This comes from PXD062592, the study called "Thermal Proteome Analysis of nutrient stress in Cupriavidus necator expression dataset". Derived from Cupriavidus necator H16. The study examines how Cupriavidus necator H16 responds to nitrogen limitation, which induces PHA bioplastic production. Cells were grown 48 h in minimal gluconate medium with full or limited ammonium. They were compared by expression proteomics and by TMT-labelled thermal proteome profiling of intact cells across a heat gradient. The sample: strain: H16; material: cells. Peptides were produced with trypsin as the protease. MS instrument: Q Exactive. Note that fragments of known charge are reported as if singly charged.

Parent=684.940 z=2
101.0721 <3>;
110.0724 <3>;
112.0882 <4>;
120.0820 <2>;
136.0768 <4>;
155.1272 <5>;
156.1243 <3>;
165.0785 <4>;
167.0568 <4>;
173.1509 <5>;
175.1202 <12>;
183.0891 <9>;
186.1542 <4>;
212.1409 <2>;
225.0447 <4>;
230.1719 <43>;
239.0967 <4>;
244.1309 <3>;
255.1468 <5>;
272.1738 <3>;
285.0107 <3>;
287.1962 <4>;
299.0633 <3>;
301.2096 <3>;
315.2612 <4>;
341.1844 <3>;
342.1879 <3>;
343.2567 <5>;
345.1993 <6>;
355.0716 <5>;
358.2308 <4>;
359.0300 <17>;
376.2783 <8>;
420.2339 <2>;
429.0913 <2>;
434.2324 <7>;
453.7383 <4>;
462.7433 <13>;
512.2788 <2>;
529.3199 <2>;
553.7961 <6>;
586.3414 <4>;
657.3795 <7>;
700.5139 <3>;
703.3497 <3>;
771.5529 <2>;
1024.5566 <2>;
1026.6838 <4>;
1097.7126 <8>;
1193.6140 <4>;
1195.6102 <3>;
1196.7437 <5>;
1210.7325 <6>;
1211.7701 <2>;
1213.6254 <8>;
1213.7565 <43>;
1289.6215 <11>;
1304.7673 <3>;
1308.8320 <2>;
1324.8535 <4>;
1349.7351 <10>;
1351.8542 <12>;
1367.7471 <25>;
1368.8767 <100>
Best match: (tmt)-LK(tmt)APGTAPR (0.80); something unlisted (0.20)
Fragment matches: 112.09 R-NH3 immonium | 175.12 y1 | 230.17 intact tag | 255.15 y2-NH3 | 272.17 y2 | 315.26 a1 | 343.26 b1 | 700.51 b2 | 771.55 b3 | 1026.68 b6 | 1097.71 b7 | 1368.88 prec